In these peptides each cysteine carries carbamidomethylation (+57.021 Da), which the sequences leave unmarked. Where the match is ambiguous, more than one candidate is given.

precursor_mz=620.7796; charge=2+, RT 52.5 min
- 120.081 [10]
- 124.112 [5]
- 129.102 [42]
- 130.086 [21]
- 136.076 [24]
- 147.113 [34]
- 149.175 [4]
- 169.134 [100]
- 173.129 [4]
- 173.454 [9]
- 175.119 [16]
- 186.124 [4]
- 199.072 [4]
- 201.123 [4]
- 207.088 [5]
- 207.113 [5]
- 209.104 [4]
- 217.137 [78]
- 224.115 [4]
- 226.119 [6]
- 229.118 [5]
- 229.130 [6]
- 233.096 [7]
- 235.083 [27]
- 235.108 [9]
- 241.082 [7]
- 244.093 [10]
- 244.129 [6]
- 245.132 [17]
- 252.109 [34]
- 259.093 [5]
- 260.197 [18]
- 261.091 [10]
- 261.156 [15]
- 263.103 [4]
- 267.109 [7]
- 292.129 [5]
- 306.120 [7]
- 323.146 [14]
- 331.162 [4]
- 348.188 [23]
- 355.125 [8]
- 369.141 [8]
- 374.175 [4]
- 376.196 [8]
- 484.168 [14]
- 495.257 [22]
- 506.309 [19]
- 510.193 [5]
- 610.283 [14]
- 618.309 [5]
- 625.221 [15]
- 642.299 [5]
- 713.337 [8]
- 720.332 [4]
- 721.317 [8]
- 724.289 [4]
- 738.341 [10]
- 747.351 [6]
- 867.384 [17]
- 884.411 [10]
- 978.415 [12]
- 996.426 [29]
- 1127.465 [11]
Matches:
  LMEEQDFSNK: 99%
Modified residues: none | Chemical formula: C52H81N13O20S | Precursor error: +0.4 ppm | Intensity explained: 44% | Bonds covered: 9 of 9 | Measured neutral mass: 1239.545 Da
Labelled peaks:
120.081 → Imm-F
129.102 → y(1)-18
130.086 → y(1)-17
147.113 → y(1)
217.137 → a(2)
244.129 → y(2)-17
245.132 → b(2)
261.156 → y(2)
331.162 → y(3)-17
348.188 → y(3)
374.175 → b(3)
495.257 → y(4)
610.283 → y(5)
720.332 → y(6)-18
721.317 → y(6)-17
738.341 → y(6)
867.384 → y(7)
978.415 → y(8)-18
996.426 → y(8)
1127.465 → y(9)
Probably co-isolated: NHAYGVAYVHENEDIK/3 at m/z 620.30, with b(2) 252.109, y(2) 260.197, b(3) 323.146, y(5) 618.309, b(6) 642.299, b(7) 713.337, y(6) 747.351, y(7) 884.411

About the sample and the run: The sample derives from Fusobacterium nucleatum subsp. nucleatum ATCC 23726. Digestion: trypsin. Fragmentation by HCD; spectra measured on Orbitrap Fusion.